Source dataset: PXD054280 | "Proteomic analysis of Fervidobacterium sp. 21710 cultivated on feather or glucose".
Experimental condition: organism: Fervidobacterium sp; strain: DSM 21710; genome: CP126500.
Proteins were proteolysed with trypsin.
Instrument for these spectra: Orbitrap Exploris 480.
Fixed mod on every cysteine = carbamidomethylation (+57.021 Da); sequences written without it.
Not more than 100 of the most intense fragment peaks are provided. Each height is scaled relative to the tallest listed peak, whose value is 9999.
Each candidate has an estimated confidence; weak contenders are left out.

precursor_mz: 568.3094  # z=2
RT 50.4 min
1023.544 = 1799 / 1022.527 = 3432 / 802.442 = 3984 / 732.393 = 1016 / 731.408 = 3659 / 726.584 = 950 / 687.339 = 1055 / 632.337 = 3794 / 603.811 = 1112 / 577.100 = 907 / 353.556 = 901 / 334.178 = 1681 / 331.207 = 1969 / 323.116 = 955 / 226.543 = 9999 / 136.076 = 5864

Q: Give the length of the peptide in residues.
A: Number of residues: 11.

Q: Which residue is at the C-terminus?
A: Arginine (R)

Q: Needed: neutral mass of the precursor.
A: A neutral mass of 1134.604 Da follows from (m/z − 1.00728) × 2.

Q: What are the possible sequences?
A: IGYAVSVDGVR 0.99

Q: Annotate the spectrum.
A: 136.076 [immonium Y] | 331.207 [y3] | 334.178 [b3] | 632.337 [y6] | 731.408 [y7] | 802.442 [y8] | 1022.527 [y10]